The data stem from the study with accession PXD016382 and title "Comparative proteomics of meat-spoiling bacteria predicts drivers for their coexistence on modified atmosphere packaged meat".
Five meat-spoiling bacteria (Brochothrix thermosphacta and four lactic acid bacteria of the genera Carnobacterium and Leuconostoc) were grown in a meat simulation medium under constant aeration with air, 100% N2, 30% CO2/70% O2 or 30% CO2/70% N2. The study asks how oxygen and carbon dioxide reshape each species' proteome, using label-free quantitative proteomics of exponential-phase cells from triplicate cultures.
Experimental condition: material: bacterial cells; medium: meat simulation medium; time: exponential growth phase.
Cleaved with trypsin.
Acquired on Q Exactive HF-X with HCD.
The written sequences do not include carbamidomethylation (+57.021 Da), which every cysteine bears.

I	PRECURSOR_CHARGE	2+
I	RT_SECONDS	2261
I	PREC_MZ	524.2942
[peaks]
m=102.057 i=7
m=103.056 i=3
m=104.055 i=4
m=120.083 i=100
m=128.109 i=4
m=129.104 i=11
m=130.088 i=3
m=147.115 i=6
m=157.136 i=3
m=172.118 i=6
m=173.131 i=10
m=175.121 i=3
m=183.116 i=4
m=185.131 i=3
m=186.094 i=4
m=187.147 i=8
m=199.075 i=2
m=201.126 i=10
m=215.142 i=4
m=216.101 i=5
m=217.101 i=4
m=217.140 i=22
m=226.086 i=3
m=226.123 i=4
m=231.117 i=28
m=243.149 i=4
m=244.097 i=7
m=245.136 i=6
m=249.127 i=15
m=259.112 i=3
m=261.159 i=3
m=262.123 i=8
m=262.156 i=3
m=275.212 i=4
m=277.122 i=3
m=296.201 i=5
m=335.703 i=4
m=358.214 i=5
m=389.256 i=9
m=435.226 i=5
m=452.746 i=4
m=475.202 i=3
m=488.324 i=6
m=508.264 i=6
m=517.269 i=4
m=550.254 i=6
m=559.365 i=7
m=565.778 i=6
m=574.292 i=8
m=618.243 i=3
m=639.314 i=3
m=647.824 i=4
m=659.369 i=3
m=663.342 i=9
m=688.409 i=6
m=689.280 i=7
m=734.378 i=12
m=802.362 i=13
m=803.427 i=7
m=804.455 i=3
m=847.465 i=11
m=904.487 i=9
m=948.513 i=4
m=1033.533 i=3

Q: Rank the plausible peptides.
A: VTLAIDSSNK, high

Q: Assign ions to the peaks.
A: 734.378 is y7, 847.465 is y8, 129.104 is y1-H2O, 173.131 is a2, 201.126 is b2, 663.342 is y6, 147.115 is y1, 550.254 is y5, 435.226 is y4, 296.201 is b3-H2O, 183.116 is b2-H2O, 243.149 is y2-H2O, 948.513 is y9, 130.088 is y1-NH3, 261.159 is y2
Probably mixed in: EFFNETDEAVNKK [z=3] - 275.212 is y2, 277.122 is b2, 389.256 is y3, 488.324 is y4, 559.365 is y5, 688.409 is y6, 904.487 is y8, 1033.533 is y9